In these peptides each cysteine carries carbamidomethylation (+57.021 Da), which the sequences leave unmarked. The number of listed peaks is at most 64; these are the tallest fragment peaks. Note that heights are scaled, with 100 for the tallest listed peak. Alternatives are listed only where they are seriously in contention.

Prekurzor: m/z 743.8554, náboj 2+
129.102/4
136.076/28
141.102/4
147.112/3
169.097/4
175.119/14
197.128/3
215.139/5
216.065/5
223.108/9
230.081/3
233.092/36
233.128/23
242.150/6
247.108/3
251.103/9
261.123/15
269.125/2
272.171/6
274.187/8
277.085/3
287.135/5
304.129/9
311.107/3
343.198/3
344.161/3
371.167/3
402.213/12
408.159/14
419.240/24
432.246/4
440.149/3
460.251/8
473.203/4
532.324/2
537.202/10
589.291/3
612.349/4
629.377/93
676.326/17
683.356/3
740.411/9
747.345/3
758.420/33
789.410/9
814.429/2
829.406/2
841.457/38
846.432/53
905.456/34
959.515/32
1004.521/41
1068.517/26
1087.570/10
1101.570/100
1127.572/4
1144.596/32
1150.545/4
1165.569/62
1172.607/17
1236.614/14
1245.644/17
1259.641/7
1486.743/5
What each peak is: 175.119 -> y1 | 419.240 -> y3 | 532.324 -> y4 | 629.377 -> y5 | 758.420 -> y6 | 905.456 -> y7 | 1068.517 -> y8 | 1165.569 -> y9 | 1236.614 -> y10 | 251.103 -> b2 | 402.213 -> y3-NH3 | 612.349 -> y5-NH3 | 740.411 -> y6-H2O | 841.457 -> y7-CH4SO | 1004.521 -> y8-CH4SO | 1101.570 -> y9-CH4SO | 1172.607 -> y10-CH4SO | 1259.641 -> y11-CH4SO | 233.092 -> b2-H2O | 304.129 -> b3-H2O | 223.108 -> a2 | 141.102 -> internal AP-CO | 169.097 -> internal AP | 233.128 -> internal PY-CO | 261.123 -> internal PY | 277.085 -> internal M(+15.99)E | 311.107 -> internal YM(+15.99) | 408.159 -> internal PYM(+15.99) | 440.149 -> internal YM(+15.99)E | 537.202 -> internal PYM(+15.99)E | 136.076 -> imm Y
Leading candidate: YSAPYM(+15.99)EPLPFR
Chance of being right: 99%
Molecular formula: C70H99N15O19S
Precursor error: +0.0 ppm
Intensity explained: 72%
Cleavages seen: 9 of 11
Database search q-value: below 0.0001
Observed mass: 1485.696 Da
Order not fixed by the main ion series: Y1-S2, P10-F11
Another precursor seems to contribute: GALTGQLGLSEGEVR (2+, m/z 743.90): 242.150 -> b3 | 274.187 -> y2 | 343.198 -> b4 | 460.251 -> y4 | 589.291 -> y5 | 676.326 -> y6 | 789.410 -> y7 | 846.432 -> y8 | 959.515 -> y9 | 1087.570 -> y10 | 1144.596 -> y11 | 1245.644 -> y12

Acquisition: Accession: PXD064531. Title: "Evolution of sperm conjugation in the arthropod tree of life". Recorded for this sample: organism: Cuerna striata; material: spermatostyles (pooled from several males); extract: SDS-PAGE gel slice, in-gel tryptic digest; fraction: gel slice 2. Proteolytic enzyme: trypsin. The mass spectrometer was Orbitrap Fusion Lumos.